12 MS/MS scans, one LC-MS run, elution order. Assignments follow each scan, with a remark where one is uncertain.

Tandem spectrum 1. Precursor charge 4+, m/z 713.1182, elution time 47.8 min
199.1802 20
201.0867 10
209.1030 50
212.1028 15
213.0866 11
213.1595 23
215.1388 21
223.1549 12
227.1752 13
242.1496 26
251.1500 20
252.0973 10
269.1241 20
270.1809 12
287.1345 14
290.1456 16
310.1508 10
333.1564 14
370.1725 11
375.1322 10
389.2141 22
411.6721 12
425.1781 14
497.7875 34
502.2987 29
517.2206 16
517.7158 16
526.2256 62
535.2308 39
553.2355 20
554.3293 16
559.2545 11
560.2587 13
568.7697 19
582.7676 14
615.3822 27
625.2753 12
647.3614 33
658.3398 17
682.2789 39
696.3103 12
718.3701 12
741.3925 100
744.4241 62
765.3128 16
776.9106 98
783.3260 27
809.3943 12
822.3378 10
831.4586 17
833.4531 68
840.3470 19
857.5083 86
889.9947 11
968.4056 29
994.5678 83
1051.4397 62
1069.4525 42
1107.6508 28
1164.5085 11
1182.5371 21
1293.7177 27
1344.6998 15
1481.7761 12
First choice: AHTDQETGQTIIAGMGELHLEIIVDR via the M+2 peak - high
Mods: none
Molecular formula: C121H199N35O42S
Bond coverage: 21 of 25
Order not shown by the fragments: A1-H2, G14-M15, G16-E17, D25-R26
Assignments: 199.1802: int(II-CO), 209.1030: b2, 213.1595: int(IV), 215.1388: int(TI), 223.1549: int(LH-CO), 227.1752: int(II), 242.1496: int(IAG), 251.1500: int(LH), 269.1241: int(TGQ-H2O), 287.1345: int(TGQ), 290.1456: y2, 310.1508: b3, 375.1322: int(GMGE), 389.2141: y3, 411.6721: b8-H2O^2, 425.1781: b4, 497.7875: y8^2, 502.2987: y4, 526.2256: b10-H2O^2, 535.2308: b10^2, 553.2355: b5, 554.3293: y9^2, 582.7676: b11-H2O^2, 615.3822: y5, 647.3614: y11^2, 682.2789: b6, 741.3925: y13^2, 744.4241: y6, 765.3128: b7-H2O, 776.9106: y14^2, 783.3260: b7, 822.3378: b8-H2O, 833.4531: y15^2, 840.3470: b8, 857.5083: y7, 889.9947: y16^2, 968.4056: b9, 994.5678: y8, 1051.4397: b10-H2O, 1069.4525: b10, 1107.6508: y9, 1182.5371: b11, 1293.7177: y11, 1481.7761: y13

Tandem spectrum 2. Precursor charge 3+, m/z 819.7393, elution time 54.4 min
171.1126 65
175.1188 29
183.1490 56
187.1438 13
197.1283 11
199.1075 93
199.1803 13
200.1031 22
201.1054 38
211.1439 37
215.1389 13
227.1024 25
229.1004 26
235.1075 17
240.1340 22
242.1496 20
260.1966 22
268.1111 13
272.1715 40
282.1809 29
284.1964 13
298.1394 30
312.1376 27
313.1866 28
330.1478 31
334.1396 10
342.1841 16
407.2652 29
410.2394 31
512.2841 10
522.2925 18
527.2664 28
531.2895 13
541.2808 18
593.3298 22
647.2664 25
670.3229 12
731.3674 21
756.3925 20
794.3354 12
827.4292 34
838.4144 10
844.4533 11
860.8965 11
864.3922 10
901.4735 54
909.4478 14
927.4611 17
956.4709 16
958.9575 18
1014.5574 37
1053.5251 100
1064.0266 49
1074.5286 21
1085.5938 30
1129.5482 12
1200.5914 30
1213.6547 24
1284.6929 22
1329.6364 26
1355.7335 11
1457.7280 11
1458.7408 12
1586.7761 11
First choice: TPMPIAQMEKEFPEAYADFLK via the M+1 peak - high
Mods: none
Molecular formula: C113H170N24O33S2
Bond coverage: 15 of 20
Order not shown by the fragments: T1-P2, P4-I5, A6-M8, L20-K21
Assignments: 171.1126: a2, 183.1490: int(PI-CO), 199.1075: b2, 200.1031: int(AQ), 201.1054: int(PM-CO), 211.1439: int(PI), 227.1024: int(PE), 229.1004: int(PM), 235.1075: int(AY), 260.1966: y2, 282.1809: int(PIA), 298.1394: int(PEA), 312.1376: b3-H2O, 313.1866: int(IAQ), 330.1478: b3, 334.1396: int(ADF), 342.1841: int(MPI), 407.2652: y3, 410.2394: int(PIAQ), 522.2925: y4, 527.2664: y9^2, 541.2808: int(PIAQM), 593.3298: y5, 647.2664: int(PEAYAD), 670.3229: int(PIAQME), 756.3925: y6, 827.4292: y7, 956.4709: y8, 958.9575: y16^2, 1053.5251: y9, 1064.0266: y18^2, 1129.5482: y19^2, 1200.5914: y10, 1329.6364: y11, 1457.7280: y12, 1458.7408: y12+i, 1586.7761: y13

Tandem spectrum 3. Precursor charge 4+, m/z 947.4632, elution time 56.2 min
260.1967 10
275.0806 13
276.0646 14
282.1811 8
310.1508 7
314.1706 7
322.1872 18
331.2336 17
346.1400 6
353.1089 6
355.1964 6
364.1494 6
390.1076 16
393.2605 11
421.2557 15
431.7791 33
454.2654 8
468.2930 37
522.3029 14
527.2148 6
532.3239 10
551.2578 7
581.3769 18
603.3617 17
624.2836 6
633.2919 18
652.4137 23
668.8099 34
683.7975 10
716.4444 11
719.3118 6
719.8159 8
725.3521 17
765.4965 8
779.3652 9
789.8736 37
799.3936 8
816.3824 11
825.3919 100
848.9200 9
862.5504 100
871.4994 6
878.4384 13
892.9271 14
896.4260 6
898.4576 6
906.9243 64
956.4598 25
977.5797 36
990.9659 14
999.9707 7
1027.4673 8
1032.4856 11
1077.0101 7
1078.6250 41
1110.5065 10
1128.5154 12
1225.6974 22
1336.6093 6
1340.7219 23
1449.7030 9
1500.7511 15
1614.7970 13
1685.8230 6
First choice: LVAHTGMDAMTHAIEAYVSTANC[+57.0215]DFTDPLALHAIK via the M+2 peak - high
Mods: carbamidomethylation on C23
Molecular formula: C165H258N44O52S3
Bond coverage: 27 of 34
Order not shown by the fragments: L1-H4, G6-D8, A16-Y17, I34-K35
Assignments: 260.1967: y2, 275.0806: int(NC[+57.0215]), 276.0646: int(C[+57.0215]D), 282.1811: int(PLA), 310.1508: int(AHT), 314.1706: int(AIE), 322.1872: int(HAI), 331.2336: y3, 346.1400: int(EAY-H2O), 364.1494: int(EAY), 390.1076: int(NC[+57.0215]D), 393.2605: a4, 421.2557: b4, 431.7791: y8^2, 468.2930: y4, 522.3029: b5, 532.3239: int(PLALH), 581.3769: y5, 603.3617: int(PLALHA), 624.2836: b12-H2O^2, 633.2919: b12^2, 652.4137: y6, 668.8099: b13^2, 725.3521: b14^2, 765.4965: y7, 789.8736: b15^2, 799.3936: y14-NH3^2, 816.3824: b16-H2O^2, 825.3919: b8, 862.5504: y8, 896.4260: b9, 906.9243: b17^2, 956.4598: b18^2, 977.5797: y9, 990.9659: b19-H2O^2, 999.9707: b19^2, 1027.4673: b10, 1077.0101: b21-H2O^2, 1078.6250: y10, 1110.5065: b11-H2O, 1128.5154: b11, 1225.6974: y11, 1336.6093: b13, 1340.7219: y12, 1449.7030: b14, 1500.7511: y13, 1614.7970: y14, 1685.8230: y15

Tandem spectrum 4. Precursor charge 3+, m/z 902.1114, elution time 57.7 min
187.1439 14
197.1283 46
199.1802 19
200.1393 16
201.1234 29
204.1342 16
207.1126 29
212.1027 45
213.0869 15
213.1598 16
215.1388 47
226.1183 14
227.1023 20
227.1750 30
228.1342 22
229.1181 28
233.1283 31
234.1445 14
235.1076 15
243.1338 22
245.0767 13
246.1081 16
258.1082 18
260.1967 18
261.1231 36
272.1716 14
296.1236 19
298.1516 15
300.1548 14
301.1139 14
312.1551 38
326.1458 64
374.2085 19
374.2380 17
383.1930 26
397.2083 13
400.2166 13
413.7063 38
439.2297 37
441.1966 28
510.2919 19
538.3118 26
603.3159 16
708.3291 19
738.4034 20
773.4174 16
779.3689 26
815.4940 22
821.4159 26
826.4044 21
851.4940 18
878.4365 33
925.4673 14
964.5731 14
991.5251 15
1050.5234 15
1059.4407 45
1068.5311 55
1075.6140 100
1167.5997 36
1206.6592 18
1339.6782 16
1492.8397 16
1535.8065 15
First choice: SGTMGENPN[+0.9840]GIPNNLMPYITQVAVGK via the M+1 peak - medium; SGTMGEN[+0.9840]PNGIPNNLMPYITQVAVGK via the M+1 peak - very low
Assignments, taking the likeliest candidate: 204.1342: y2, 246.1081: b3, 374.2380: y4, 538.3118: y10^2, 815.4940: y8, 1059.4407: b11, 1075.6140: y10, 1206.6592: y11

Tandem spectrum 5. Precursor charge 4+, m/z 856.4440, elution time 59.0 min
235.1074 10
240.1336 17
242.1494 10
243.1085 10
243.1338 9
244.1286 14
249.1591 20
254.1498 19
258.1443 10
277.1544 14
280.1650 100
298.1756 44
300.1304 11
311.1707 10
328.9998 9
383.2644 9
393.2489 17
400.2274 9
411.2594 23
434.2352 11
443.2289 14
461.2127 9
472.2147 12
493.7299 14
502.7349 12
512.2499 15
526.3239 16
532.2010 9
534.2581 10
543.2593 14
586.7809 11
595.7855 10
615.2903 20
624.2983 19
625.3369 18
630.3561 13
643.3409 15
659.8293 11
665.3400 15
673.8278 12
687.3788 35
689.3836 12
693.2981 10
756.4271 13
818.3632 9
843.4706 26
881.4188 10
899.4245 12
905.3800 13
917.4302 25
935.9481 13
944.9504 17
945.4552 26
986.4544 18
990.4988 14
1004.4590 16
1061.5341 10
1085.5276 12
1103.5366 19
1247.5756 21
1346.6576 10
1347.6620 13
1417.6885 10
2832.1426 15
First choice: TGNSGDKGTVSVSGVATANNALAGGGAFAISYPVTLP via the M+1 peak - fairly high
Mods: none
Molecular formula: C148H237N41O52
Bond coverage: 12 of 36
Order not shown by the fragments: T1-D6, K7-T9, T17-A21, L22-S31, P33-P37
Assignments: 240.1336: int(GTV-H2O), 242.1494: int(LAG), 243.1085: int(AGGG), 244.1286: int(VSG), 258.1443: int(GTV), 280.1650: int(PVT-H2O), 298.1756: int(PVT), 300.1304: int(ANN), 411.2594: y4-H2O, 493.7299: b11-H2O^2, 502.7349: b11^2, 526.3239: y5, 532.2010: b6, 543.2593: b12-H2O^2, 586.7809: b13-H2O^2, 595.7855: b13^2, 615.2903: b14-H2O^2, 624.2983: b14^2, 673.8278: b15^2, 689.3836: y6, 818.3632: b9, 899.4245: b10-H2O, 917.4302: b10, 935.9481: b21-H2O^2, 944.9504: b21^2, 945.4552: b21^2+i, 986.4544: b11-H2O, 1004.4590: b11, 1085.5276: b12-H2O, 1103.5366: b12, 1247.5756: b14, 1346.6576: b15, 1347.6620: b15+i, 1417.6885: b16

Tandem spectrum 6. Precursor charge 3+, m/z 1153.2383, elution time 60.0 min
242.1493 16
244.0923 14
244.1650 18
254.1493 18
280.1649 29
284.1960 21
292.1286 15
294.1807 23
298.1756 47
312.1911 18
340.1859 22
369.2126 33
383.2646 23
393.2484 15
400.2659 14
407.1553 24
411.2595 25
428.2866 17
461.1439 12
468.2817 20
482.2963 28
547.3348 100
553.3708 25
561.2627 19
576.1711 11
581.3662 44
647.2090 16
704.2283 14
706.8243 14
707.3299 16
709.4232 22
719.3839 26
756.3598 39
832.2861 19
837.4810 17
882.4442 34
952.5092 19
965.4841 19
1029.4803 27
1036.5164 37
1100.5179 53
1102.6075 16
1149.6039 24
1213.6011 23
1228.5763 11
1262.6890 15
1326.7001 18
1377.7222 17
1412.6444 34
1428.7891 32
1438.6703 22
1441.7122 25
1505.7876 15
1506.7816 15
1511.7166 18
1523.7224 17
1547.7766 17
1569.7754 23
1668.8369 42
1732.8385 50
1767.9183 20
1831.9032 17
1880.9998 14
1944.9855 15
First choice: VPTIGIGAGADC[+57.0215]DGQVLVYQDLLAM[+15.9949]YGDFRPK via the M+2 peak - medium; PVTIGIGAGADC[+57.0215]DGQVLVYQDLLAM[+15.9949]YGDFRPK via the M+2 peak - very low; VPTIGIGAGADC[+57.0215]DGQ[+0.9840]VLVYQDLLAM[+15.9949]YGDFRPK via the M+1 peak - very low
Assignments, taking the likeliest candidate: 242.1493: int(IGA), 244.0923: int(QD), 244.1650: y2, 280.1649: b3-H2O, 284.1960: int(IGI), 292.1286: int(YQ), 294.1807: int(PTI-H2O), 298.1756: b3, 312.1911: int(PTI), 369.2126: int(PTIG), 383.2646: a4, 393.2484: b4-H2O, 400.2659: y3, 407.1553: int(YQD), 411.2595: b4, 461.1439: int(C[+57.0215]DGQ), 468.2817: b5, 482.2963: int(PTIGI), 547.3348: y4, 553.3708: a6, 581.3662: b6, 709.4232: b8, 719.3839: y6, 837.4810: b10, 882.4442: y7, 952.5092: b11, 965.4841: y8-CH4SO, 1029.4803: y8, 1036.5164: y9-CH4SO, 1100.5179: y9, 1149.6039: y10-CH4SO, 1213.6011: y10, 1262.6890: y11-CH4SO, 1377.7222: y12-CH4SO, 1412.6444: b15, 1441.7122: y12, 1511.7166: b16, 1569.7754: y13, 1668.8369: y14-CH4SO, 1732.8385: y14, 1831.9032: y15, 1880.9998: y16-CH4SO, 1944.9855: y16

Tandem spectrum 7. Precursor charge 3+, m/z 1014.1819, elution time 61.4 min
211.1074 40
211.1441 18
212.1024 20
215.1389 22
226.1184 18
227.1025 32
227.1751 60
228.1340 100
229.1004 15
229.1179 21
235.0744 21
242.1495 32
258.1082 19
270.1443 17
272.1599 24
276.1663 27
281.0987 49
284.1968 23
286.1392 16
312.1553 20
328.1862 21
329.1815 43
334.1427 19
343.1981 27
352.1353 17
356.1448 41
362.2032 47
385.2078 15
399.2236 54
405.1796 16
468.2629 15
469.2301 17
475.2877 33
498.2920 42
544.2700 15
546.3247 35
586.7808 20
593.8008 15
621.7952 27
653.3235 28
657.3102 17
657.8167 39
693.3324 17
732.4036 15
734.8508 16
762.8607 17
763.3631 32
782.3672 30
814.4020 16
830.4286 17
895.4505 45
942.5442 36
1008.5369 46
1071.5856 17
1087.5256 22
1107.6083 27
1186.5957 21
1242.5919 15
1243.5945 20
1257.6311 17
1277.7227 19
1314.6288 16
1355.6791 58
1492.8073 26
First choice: NLTPEEIEEAYEKNTGLVIIETFETR via the M+2 peak - fairly high
Mods: none
Molecular formula: C134H212N32O48
Bond coverage: 10 of 25
Order not shown by the fragments: N1-L2, P4-K13, N14-T15, G16-L17, T22-E24, T25-R26
Assignments: 211.1074: b2-NH3, 228.1340: b2, 272.1599: int(TGL), 276.1663: y2, 312.1553: b3-NH3, 329.1815: b3, 356.1448: int(PEE), 469.2301: int(PEEI), 653.3235: y5, 782.3672: y6, 895.4505: y7, 1008.5369: y8, 1107.6083: y9, 1277.7227: y11, 1355.6791: y23^2, 1492.8073: y13

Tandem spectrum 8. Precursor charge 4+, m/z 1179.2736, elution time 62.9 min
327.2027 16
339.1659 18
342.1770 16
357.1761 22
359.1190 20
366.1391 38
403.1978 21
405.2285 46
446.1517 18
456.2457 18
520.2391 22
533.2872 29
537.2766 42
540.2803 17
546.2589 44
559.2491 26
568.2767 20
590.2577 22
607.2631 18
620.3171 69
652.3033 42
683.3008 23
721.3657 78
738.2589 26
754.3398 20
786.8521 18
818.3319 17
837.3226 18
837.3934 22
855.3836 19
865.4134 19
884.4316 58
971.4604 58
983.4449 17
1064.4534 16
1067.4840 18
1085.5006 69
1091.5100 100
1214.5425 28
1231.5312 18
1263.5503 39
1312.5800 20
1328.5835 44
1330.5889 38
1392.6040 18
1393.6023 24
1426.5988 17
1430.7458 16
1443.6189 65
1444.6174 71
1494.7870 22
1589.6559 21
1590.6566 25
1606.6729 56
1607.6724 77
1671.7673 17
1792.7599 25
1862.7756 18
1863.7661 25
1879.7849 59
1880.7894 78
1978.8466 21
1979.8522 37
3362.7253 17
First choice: YGSLFDATQTM[+15.9949]VNQVSDDQYEVQVVSWYDNENSYTSQMVR via the M+1 peak - medium; YGSLFDATQTM[+15.9949]VNQVSDDQ[+0.9840]YEVQVVSWYDNENSYTSQMVR - very low; YGSLFDATQTM[+15.9949]VNQVSDDQYEVQ[+0.9840]VVSWYDNENSYTSQMVR - very low
A deamidated peptide is hard to tell from a heavier isotope of the unmodified one.
Assignments, taking the likeliest candidate: 327.2027: int(VQV), 339.1659: int(EVQ-H2O), 342.1770: int(VNQ), 357.1761: int(EVQ), 359.1190: int(DDQ), 403.1978: b4-H2O, 405.2285: y3, 446.1517: int(SDDQ), 456.2457: int(EVQV), 520.2391: int(QYEV), 533.2872: y4, 540.2803: a5, 568.2767: b5, 620.3171: y5, 683.3008: b6, 721.3657: y6, 754.3398: b7, 855.3836: b8, 884.4316: y7, 971.4604: y8, 983.4449: b9, 1085.5006: y9, 1214.5425: y10, 1231.5312: b11, 1312.5800: b12-H2O, 1328.5835: y11, 1330.5889: b12, 1426.5988: y12-NH3, 1443.6189: y12, 1444.6174: y12+i, 1589.6559: y13-NH3, 1590.6566: y13-NH3+i, 1606.6729: y13, 1607.6724: y13+i, 1671.7673: b15, 1792.7599: y14, 1862.7756: y15-NH3, 1863.7661: y15-NH3+i, 1879.7849: y15, 1880.7894: y15+i, 1978.8466: y16, 1979.8522: y16+i

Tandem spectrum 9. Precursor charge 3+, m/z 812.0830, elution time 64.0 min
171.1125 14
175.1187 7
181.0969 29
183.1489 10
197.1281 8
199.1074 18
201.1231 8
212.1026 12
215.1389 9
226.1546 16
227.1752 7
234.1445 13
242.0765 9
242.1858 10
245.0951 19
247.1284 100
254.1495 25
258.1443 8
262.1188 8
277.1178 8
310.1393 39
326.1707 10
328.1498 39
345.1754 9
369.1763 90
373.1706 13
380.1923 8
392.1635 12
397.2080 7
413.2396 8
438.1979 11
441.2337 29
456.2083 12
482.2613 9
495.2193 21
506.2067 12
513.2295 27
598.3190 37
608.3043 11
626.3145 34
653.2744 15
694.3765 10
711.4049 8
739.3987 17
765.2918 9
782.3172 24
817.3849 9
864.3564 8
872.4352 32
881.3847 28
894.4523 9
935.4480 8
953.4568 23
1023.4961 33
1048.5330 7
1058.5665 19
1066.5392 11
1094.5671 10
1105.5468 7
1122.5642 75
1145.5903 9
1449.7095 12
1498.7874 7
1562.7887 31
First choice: KIPM[+15.9949]FNFEVPTELPGVDSGILD - fairly high
Mods: oxidation on M4
Molecular formula: C111H172N24O35S
Bond coverage: 7 of 21
Order not shown by the fragments: K1-I2, P3-F7, P10-E12, P14-I20, L21-D22
Assignments: 242.1858: b2, 247.1284: y2, 254.1495: int(PGV), 258.1443: int(SGI), 310.1393: int(PTE-H2O), 326.1707: int(EVP), 328.1498: int(PTE), 369.1763: int(PGVD), 373.1706: int(DSGI), 392.1635: int(PM[+15.9949]F), 397.2080: int(ELPG), 441.2337: int(PTEL), 456.2083: int(PGVDS), 506.2067: int(PM[+15.9949]FN), 513.2295: int(PGVDSG), 653.2744: int(PM[+15.9949]FNF), 782.3172: int(PM[+15.9949]FNFE), 872.4352: y9, 894.4523: b7, 1023.4961: b8, 1058.5665: b9-CH4SO, 1094.5671: a9, 1105.5468: b9-NH3, 1122.5642: b9, 1449.7095: b12, 1498.7874: b13-CH4SO, 1562.7887: b13

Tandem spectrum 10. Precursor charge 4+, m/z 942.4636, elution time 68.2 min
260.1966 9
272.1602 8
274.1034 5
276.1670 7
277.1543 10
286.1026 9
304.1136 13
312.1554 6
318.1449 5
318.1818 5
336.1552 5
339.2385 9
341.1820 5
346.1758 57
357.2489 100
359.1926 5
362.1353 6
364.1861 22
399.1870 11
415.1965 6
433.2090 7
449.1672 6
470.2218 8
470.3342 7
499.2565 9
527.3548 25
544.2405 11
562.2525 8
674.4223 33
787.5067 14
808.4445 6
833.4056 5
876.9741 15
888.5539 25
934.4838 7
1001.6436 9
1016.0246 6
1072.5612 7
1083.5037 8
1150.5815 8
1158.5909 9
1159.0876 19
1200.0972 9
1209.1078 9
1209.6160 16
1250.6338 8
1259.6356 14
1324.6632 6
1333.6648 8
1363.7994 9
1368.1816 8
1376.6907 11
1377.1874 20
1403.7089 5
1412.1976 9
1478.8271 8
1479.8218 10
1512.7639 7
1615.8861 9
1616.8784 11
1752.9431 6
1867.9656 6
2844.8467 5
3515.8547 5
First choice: YSLYSESLASFTTGDLYDHHDASGFITLFGLPLK via the M+1 peak - high
Mods: none
Molecular formula: C175H253N39O54
Bond coverage: 21 of 33
Order not shown by the fragments: Y1-L3, Y4-L8, S10-F11, G14-D15, A22-F25, L33-K34
Assignments: 260.1966: y2, 272.1602: int(SLA), 274.1034: int(TGD), 277.1543: int(LY), 286.1026: int(SES-H2O), 304.1136: int(SES), 318.1449: int(SFT-H2O), 318.1818: int(GFI), 336.1552: int(SFT), 339.2385: y3-H2O, 346.1758: b3-H2O, 357.2489: y3, 359.1926: int(SLAS), 364.1861: b3, 470.3342: y4, 527.3548: y5, 674.4223: y6, 787.5067: y7, 808.4445: y15^2, 876.9741: y16^2, 888.5539: y8, 934.4838: y17^2, 1001.6436: y9, 1016.0246: y18^2, 1072.5612: y19^2, 1083.5037: b10-H2O, 1158.5909: y21^2, 1159.0876: y21^2+i, 1200.0972: y22-H2O^2, 1209.1078: y22^2, 1209.6160: y22^2+i, 1250.6338: y23-H2O^2, 1259.6356: y23^2, 1324.6632: y24-NH3^2, 1363.7994: y13, 1368.1816: y25-NH3^2, 1376.6907: y25^2, 1377.1874: y25^2+i, 1412.1976: y26^2, 1478.8271: y14, 1479.8218: y14+i, 1615.8861: y15, 1616.8784: y15+i, 1752.9431: y16, 1867.9656: y17

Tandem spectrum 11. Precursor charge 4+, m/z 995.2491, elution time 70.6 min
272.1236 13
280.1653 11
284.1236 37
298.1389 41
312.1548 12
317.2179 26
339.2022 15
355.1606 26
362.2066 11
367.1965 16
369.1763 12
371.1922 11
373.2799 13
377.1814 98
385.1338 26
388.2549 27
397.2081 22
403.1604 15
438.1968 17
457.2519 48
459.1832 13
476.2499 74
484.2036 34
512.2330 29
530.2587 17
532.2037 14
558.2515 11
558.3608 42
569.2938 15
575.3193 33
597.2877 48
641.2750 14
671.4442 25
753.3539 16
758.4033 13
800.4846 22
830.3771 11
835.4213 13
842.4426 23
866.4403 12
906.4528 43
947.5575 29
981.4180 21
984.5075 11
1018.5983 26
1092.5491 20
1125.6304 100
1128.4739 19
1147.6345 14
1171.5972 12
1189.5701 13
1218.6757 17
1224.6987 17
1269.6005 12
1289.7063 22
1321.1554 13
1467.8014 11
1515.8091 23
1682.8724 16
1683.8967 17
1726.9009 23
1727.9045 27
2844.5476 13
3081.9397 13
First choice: NVYVVPEQELPDGDFPTVSYPNPEAAEAFELGLALGK via the M+2 peak - fairly high
Mods: none
Molecular formula: C182H271N41O59
Bond coverage: 16 of 36
Order not shown by the fragments: N1-Y3, P6-L10, P11-Y20, P21-N22, P23-E24, G32-L33, L35-K37
Assignments: 272.1236: int(EAA), 298.1389: int(PEA), 317.2179: y3, 355.1606: int(PEQ), 362.2066: int(VYV), 369.1763: int(PEAA), 371.1922: int(QEL), 377.1814: b3, 385.1338: int(PDGD), 388.2549: y4, 438.1968: int(PNPE), 476.2499: b4, 484.2036: int(PEQE), 532.2037: int(PDGDF), 558.3608: y6, 575.3193: b5, 597.2877: int(PEQEL), 671.4442: y7, 758.4033: y15^2, 800.4846: y8, 947.5575: y9, 1018.5983: y10, 1147.6345: y11, 1171.5972: b10, 1218.6757: y12, 1289.7063: y13, 1515.8091: y15, 1726.9009: y17, 1727.9045: y17+i

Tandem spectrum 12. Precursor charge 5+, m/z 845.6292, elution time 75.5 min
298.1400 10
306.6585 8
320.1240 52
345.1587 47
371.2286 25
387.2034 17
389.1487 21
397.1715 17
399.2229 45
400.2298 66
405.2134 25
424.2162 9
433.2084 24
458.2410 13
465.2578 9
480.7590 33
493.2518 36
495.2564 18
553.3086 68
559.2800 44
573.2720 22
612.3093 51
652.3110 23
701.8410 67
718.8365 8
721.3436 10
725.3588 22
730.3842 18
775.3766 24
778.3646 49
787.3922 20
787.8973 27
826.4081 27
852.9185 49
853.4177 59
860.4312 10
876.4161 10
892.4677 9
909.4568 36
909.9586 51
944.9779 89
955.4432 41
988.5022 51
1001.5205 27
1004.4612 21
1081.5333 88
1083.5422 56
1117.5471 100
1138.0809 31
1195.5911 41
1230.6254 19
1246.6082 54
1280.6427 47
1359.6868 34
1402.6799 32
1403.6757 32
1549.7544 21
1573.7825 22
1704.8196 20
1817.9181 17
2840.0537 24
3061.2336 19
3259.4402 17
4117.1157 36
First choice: LGANHPMGPLELGDFIGLDIC[+57.0215]LAIMDVLYKETGDSKYR via the M+2 peak - high
Mods: carbamidomethylation on C21
Molecular formula: C188H297N47O57S3
Bond coverage: 25 of 37
Order not shown by the fragments: L1-H5, P6-M7, P9-L10, G13-D14, D26-V27, G33-D34, S35-R38
Assignments: 320.1240: int(GDF), 345.1587: int(C[+57.0215]LA), 387.2034: int(IC[+57.0215]L), 389.1487: int(DIC[+57.0215]), 399.2229: int(IGLD), 433.2084: int(LGDF), 458.2410: int(IC[+57.0215]LA), 465.2578: a5, 493.2518: b5, 553.3086: y4, 559.2800: b11^2, 573.2720: b6-NH3, 701.8410: b14^2, 721.3436: b7, 725.3588: y6, 775.3766: b15^2, 778.3646: b8, 787.3922: y13^2, 787.8973: y13^2+i, 826.4081: y7, 852.9185: y14^2, 853.4177: y14^2+i, 860.4312: b17^2, 909.4568: y15^2, 909.9586: y15^2+i, 944.9779: y16^2, 955.4432: y8, 988.5022: b10, 1001.5205: y17^2, 1081.5333: y18^2, 1083.5422: y9, 1117.5471: b11, 1138.0809: y19^2, 1195.5911: y20^2, 1230.6254: b12, 1246.6082: y10, 1280.6427: y22^2, 1359.6868: y11, 1402.6799: b14, 1403.6757: b14+i, 1549.7544: b15, 1573.7825: y13, 1704.8196: y14, 1817.9181: y15

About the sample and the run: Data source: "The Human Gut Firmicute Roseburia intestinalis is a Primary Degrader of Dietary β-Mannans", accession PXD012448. Sample: Roseburia intestinalis L1-82. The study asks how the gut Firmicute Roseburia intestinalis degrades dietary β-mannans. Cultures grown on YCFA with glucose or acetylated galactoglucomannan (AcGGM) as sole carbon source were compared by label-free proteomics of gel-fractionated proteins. The enzyme used for digestion was trypsin. These are HCD spectra acquired on Q Exactive.